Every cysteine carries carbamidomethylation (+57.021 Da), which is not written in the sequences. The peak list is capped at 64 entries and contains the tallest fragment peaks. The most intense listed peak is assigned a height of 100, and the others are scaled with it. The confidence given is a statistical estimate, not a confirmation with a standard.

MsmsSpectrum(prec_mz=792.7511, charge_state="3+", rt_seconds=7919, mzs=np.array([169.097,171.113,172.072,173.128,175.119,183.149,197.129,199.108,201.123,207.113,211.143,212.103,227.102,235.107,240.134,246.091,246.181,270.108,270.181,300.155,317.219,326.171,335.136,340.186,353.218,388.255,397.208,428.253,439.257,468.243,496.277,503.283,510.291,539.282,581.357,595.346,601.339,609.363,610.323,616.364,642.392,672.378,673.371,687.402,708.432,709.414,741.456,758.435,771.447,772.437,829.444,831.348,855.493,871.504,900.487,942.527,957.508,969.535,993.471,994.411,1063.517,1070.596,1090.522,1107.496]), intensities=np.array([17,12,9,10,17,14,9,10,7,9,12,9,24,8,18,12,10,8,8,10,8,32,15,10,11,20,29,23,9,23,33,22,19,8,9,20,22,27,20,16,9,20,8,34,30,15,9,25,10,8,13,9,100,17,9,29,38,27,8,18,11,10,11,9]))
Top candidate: LPEVAVVYAYGNMNPAAIDAAVK
How sure: 0.99
Formula: C108H170N26O32S; Monoisotopic mass: 2375.2195 Da; Mass error: +5.0 ppm; Bonds covered: 17 of 22; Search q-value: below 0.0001; Taxon: Cupriavidus metallidurans; Observed mass: 2375.231 Da; Stretches of unproven order: L1-P2, Y10-M13, V22-K23
Assignments: 246.18 -> y2 | 317.22 -> y3 | 388.26 -> y4 | 503.28 -> y5 | 616.36 -> y6 | 687.40 -> y7 | 758.44 -> y8 | 855.49 -> y9 | 428.25 -> y9++ | 969.54 -> y10 | 211.14 -> b2 | 340.19 -> b3 | 439.26 -> b4 | 510.29 -> b5 | 609.36 -> b6 | 708.43 -> b7 | 871.50 -> b8 | 942.53 -> b9 | 183.15 -> a2 | 169.10 -> internal PA | 171.11 -> internal VA | 172.07 -> internal GN | 199.11 -> internal PE-CO | 207.11 -> internal YA-CO | 212.10 -> internal NP | 227.10 -> internal PE | 235.11 -> internal YA | 240.13 -> internal PAA | 246.09 -> internal NM | 270.18 -> internal VAV | 300.16 -> internal EVA | 326.17 -> internal PEV | 335.14 -> internal YGN | 353.22 -> internal PAAI | 397.21 -> internal PEVA | 468.24 -> internal PAAID | 496.28 -> internal PEVAV | 539.28 -> internal PAAIDA | 595.35 -> internal PEVAVV
Apparently also in the isolation window: FHEGMGTAYLAQIGEVAGAALNR (3+), giving 175.12 -> y1 | 601.34 -> y6 | 672.38 -> y7 | 771.45 -> y8 | 831.35 -> b8 | 900.49 -> y9 | 957.51 -> y10 | 994.41 -> b9 | 1070.60 -> y11 | 1107.50 -> b10

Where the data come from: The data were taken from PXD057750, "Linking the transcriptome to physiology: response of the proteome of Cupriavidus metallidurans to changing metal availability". Origin (species): Cupriavidus metallidurans CH34. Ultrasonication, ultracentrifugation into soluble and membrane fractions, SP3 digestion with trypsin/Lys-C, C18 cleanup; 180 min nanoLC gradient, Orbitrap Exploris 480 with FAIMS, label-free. Experimental condition: medium: Tris-buffered mineral salt medium with sodium gluconate. Digested with trypsin. Instrument used: Orbitrap Exploris 480. Fragmentation used: HCD.